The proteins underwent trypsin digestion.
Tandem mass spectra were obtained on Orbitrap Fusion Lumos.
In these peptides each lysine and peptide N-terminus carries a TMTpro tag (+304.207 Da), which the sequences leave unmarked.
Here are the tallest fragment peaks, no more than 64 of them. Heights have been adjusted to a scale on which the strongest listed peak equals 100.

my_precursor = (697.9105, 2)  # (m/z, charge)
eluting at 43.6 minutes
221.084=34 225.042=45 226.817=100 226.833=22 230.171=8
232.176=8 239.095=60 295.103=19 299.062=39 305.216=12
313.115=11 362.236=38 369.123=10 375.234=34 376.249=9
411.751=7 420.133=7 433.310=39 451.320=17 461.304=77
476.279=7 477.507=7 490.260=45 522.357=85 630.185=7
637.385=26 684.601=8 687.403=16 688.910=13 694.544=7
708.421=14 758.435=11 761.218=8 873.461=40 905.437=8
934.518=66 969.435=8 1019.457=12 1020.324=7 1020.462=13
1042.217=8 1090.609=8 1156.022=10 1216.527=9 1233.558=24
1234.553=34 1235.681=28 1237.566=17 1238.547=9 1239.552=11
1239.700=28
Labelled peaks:
| m/z | ion |
|---|---|
| 451.32 | y1 |
| 522.36 | y2 |
| 637.39 | y3 |
| 708.42 | y4 |
| 934.52 | y6 |
| 362.24 | b1 |
| 461.30 | b2 |
| 687.40 | b4 |
| 758.44 | b5 |
| 873.46 | b6 |
| 433.31 | a2 |
| 688.91 | prec-H2O²⁺ |
| 305.22 | cleaved tag |
Suggested sequence: GVPEAN[Deamidated]AK (confidence 0.99)
Calculated monoisotopic mass: 1393.8062 Da | Precursor error: +0.2 ppm | Share of listed intensity explained: 38% | Backbone bonds with an ion: 6 of 7 | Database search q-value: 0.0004